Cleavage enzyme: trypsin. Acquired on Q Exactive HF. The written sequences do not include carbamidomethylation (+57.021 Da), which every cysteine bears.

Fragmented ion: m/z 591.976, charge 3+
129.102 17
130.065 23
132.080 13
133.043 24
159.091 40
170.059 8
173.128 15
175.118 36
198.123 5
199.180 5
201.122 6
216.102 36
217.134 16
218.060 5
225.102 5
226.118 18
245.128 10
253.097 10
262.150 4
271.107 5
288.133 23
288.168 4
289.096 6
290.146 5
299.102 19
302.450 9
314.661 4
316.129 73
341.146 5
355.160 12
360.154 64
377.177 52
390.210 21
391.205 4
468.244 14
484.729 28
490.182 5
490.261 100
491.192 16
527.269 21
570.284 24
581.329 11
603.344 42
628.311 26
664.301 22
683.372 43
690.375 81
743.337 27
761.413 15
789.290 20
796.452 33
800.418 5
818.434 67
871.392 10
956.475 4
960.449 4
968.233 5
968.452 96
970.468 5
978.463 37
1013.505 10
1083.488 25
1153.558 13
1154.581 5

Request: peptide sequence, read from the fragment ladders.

Neutral mass 1772.906 Da (precursor m/z 591.976, 3+).

y series | from C-terminus | start H2O + H+ (19.018):
y1 175.118: +156.100 = R
y2 290.146: +115.028 = D
y3 377.177: +87.031 = S
y4 490.261: +113.084 = L/I
y5 603.344: +113.083 = L/I
y6 690.375: +87.031 = S
y7 761.413: +71.038 = A
y8 818.434: +57.021 = G
y9 978.463: +160.029 = C(+57.02)
Difference between MH+ and the last y ion: 795.45 = an unresolved gap

b series (read from the N-terminus; start 1.007, a proton):
b 570.284: +569.277 = an unresolved gap
b 683.372: +113.088 = L/I
b 796.452: +113.080 = L/I
b 1013.505: +217.053 = a mass that would fit C(+57.02) + G

The steps fix <569.277>LLCGASLLSDR, where a mass stands for residues that they leave open. Mass does not tell L from I, so L stands for either.

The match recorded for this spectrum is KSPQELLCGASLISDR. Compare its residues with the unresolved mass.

KSPQE accounts for the 569.277 gap (calc. 569.281).
Whole peptide: calculated 1772.909 Da, measured 1772.906.

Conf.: 99%
Matched peaks: {"175.118": "y(1) +R", "290.146": "y(2) +D", "377.177": "y(3) +S", "490.261": "y(4) +I", "603.344": "y(5) +L", "690.375": "y(6) +S", "761.413": "y(7) +A", "818.434": "y(8) +G", "978.463": "y(9) +C", "570.284": "b(5)", "683.372": "b(6) +L", "796.452": "b(7) +L", "1013.505": "b(9) +CG", "360.154": "y(3)-17", "960.449": "y(9)-18", "198.123": "b(2)-18", "1153.558": "b(11)-18", "173.128": "int. SL-28", "201.122": "int. SL", "218.060": "int. CG", "226.118": "int. PQ", "289.096": "int. CGA", "355.160": "int. PQE", "468.244": "int. PQEL", "581.329": "int. PQELL", "133.043": "imm. C(cam)"}